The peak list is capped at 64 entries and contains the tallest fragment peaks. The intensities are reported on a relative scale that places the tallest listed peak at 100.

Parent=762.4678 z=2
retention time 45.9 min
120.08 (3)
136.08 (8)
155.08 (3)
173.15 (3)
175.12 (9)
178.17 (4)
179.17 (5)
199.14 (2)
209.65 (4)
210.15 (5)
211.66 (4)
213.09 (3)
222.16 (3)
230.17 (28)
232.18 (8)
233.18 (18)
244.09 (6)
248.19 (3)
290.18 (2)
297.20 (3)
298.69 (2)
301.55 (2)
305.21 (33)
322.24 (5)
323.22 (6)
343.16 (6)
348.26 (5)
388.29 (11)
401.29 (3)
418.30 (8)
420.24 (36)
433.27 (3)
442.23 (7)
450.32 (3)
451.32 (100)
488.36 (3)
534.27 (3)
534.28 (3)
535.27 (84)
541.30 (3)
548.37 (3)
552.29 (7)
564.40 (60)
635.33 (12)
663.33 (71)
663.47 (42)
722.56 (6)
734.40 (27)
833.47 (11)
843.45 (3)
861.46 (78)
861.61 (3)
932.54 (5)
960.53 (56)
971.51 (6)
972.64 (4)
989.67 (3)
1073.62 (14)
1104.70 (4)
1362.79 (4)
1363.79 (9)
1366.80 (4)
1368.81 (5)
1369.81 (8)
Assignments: {"y1+ +K(+304.21)": 451.32, "y2+ +I": 564.40, "y3+ +V": 663.47, "y5+ +VV": 861.61, "y6+ +Q": 989.67, "y7+ +D": 1104.70, "b1+ +(+304.21)-D": 420.24, "b2+ +D": 535.27, "b3+ +Q": 663.33, "b5+ +VV": 861.46, "b6+ +V": 960.53, "b7+ +I": 1073.62, "y6-NH3+": 972.64, "b5-H2O+": 843.45, "a3+": 635.33, "a5+": 833.47, "a6+": 932.54, "VV internal": 199.14, "DQ internal": 244.09, "DQV internal": 343.16, "DQVV internal": 442.23, "cleaved tag": 305.21}
Putative peptide: (+304.21)-DDQVVVIK(+304.21)
Assignment confidence: strong, 95%
Mods: a TMTpro tag on the N-terminus and a TMTpro tag on K8
Formula: C56[13C]14H120N12[15N]4O20
Precursor error: -0.4 ppm
Share of listed intensity explained: 72%
Taxon: Rattus norvegicus
Neutral mass: 1522.921 Da
Residues whose order the peaks leave open: none

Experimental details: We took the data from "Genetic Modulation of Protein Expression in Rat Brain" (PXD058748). The sample was sourced from Rattus norvegicus. Sample details: material: whole brain. The sample was digested using trypsin. Precursors were fragmented using HCD; instrument: Orbitrap Fusion.